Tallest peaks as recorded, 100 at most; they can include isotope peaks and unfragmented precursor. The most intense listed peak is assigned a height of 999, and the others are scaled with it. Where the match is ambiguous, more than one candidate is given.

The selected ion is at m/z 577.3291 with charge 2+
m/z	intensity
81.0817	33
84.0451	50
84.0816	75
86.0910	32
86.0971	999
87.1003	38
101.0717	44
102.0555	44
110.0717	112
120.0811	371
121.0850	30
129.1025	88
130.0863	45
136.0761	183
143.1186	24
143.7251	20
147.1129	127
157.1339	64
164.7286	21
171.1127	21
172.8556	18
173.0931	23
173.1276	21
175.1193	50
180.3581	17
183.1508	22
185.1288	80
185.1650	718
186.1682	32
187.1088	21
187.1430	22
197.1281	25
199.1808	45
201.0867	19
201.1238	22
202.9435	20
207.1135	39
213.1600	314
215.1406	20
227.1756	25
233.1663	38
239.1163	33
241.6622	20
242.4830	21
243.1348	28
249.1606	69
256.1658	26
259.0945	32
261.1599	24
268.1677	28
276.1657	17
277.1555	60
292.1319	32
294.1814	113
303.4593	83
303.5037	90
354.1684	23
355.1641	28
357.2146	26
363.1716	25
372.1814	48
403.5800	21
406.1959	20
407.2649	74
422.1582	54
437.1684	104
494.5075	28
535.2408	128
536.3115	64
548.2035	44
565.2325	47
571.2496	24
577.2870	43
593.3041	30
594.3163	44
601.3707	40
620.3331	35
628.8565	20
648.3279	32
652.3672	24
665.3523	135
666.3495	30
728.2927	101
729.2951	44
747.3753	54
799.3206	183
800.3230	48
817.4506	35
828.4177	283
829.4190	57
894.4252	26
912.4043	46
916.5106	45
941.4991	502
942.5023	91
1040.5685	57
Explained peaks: 147.11 y1 +K, 294.18 y2 +F, 407.26 y3 +L, 536.31 y4 +E, 665.35 y5 +E, 828.42 y6 +Y, 941.50 y7 +L, 1040.57 y8 +V, 213.16 b2 +LV, 129.10 y1-H2O, 130.09 y1-NH3, 277.16 y2-NH3, 648.33 y5-NH3, 406.20 y6-NH3(2+), 185.17 a2, 215.14 internal-EL-CO, 233.17 internal-LF-CO, 243.13 internal-EL, 259.09 internal-EE, 261.16 internal-LF, 422.16 internal-YEE, 535.24 internal-LYEE, 84.05 imm. E-H2O, 84.08 imm. K-NH3, 86.10 imm. L/I, 102.06 imm. E, 120.08 imm. F, 136.08 imm. Y, 87.10 imm. L/I M+1, 121.09 imm. F M+1, 186.17 a2 M+1, 666.35 y5 M+1, 829.42 y6 M+1, 942.50 y7 M+1
Match: LVLYEELFK - 0.99
PTMs: none; Molecular formula: C57H88N10O15; Calculated monoisotopic mass: 1152.6431 Da; Bond coverage: 8 of 8; Measured neutral mass: 1152.644 Da; Residues whose order the peaks leave open: none

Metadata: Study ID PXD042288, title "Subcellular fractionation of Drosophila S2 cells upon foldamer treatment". Sample from Drosophila melanogaster. Conditions of this sample: material: cultured cells; medium: Schneider's Drosophila medium; time: 48 h. Digestion was done with trypsin. Instrument: Q Exactive HF, HCD.